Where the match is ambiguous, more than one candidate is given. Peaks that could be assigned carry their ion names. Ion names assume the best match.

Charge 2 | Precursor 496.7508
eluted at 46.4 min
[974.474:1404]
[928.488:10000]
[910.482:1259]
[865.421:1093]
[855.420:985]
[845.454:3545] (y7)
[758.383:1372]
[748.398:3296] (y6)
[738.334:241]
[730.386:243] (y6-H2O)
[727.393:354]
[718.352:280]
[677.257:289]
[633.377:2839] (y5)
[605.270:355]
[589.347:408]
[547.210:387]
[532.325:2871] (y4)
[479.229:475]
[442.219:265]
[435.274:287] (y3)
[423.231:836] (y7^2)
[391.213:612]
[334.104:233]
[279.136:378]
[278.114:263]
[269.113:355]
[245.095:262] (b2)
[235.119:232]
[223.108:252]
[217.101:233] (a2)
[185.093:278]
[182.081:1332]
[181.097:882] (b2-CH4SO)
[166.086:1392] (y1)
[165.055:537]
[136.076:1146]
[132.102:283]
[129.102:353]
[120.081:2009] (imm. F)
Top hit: M(+15.99)PDTPRLF (98%)
Mods: oxidation on M1; Chemical formula: C44H69N11O13S; Calculated monoisotopic mass: 991.4797 Da; Mass error: +7.4 ppm; Backbone bonds with an ion: 6 of 7; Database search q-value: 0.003; Protein match: SLAM family member 7 (SLAMF7, Q9NQ25); Protein positions: 322-329; Stretches of unproven order: R6-L7

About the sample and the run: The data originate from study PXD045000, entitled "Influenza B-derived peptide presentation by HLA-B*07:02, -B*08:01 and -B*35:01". The sample originates from Homo sapiens. The sample: strain: C1R.B*35:01; material: B-lymphoblastoid cells; genotype: transfected with HLA-B*35:01; treatment: uninfected; extract: HLA class I peptides immunopurified with W6/32 antibody; fraction: pool 3. Digestion enzyme: none used. Note that the instrument was Q Exactive.